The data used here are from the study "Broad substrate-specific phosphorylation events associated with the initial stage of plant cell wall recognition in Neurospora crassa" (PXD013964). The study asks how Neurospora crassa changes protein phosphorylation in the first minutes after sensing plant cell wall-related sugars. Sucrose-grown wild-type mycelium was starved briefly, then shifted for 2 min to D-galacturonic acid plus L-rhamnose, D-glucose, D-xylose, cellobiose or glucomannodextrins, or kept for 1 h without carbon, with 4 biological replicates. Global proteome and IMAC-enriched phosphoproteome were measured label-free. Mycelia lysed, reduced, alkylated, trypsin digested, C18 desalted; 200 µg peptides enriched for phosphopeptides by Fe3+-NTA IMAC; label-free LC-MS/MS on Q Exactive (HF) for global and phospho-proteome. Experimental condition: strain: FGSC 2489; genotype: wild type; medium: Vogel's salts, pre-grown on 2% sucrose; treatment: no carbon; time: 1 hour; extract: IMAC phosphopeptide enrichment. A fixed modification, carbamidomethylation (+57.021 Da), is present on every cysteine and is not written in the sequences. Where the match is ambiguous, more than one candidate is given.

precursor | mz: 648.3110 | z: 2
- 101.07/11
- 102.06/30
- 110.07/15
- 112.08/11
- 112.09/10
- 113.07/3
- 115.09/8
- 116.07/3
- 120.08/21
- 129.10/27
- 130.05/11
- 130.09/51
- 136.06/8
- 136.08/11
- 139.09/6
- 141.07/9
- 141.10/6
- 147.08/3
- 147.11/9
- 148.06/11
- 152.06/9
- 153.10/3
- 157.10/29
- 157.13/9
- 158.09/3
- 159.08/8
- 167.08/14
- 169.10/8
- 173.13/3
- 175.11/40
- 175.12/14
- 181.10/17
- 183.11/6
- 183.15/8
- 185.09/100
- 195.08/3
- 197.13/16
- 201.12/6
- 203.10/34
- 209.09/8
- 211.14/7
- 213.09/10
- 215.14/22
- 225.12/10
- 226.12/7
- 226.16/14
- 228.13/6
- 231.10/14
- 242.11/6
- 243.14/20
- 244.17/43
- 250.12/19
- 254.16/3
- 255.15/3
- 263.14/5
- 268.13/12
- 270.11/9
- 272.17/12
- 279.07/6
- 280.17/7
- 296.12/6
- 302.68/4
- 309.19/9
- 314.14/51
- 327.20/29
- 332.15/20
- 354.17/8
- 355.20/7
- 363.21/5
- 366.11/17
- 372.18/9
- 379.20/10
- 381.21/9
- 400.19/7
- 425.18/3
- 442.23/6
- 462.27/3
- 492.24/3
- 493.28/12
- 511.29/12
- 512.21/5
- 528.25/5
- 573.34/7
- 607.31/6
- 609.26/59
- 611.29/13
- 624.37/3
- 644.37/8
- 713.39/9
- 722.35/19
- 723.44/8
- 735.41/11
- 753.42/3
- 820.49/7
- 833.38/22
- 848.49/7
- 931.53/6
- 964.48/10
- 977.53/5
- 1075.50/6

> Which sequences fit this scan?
{"TTEIELPST(+79.97)PK": "95%"}

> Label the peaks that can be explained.
147.11 y1; 244.17 y2; 425.18 y3; 512.21 y4; 609.26 y5; 722.35 y6; 964.48 y8; 203.10 b2; 332.15 b3; 129.10 y1-H2O; 130.09 y1-NH3; 226.16 y2-H2O; 327.20 y3-H3PO4; 511.29 y5-H3PO4; 624.37 y6-H3PO4; 753.42 y7-H3PO4; 833.38 y7-H2O; 1075.50 y9-H2O; 185.09 b2-H2O; 314.14 b3-H2O; 175.11 a2; 183.15 internal LP-CO; 211.14 internal LP; 213.09 internal TE-H2O; 215.14 internal EI-CO; 225.12 internal EI-H2O; 231.10 internal TE; 243.14 internal EI; 279.07 internal T(+79.97)P; 354.17 internal EIE-H2O; 366.11 internal PST(+79.97); 372.18 internal EIE; 102.06 immonium E

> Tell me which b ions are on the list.
b2 and b3.

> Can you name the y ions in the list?
y1, y2, y3, y4, y5, y6 and y8.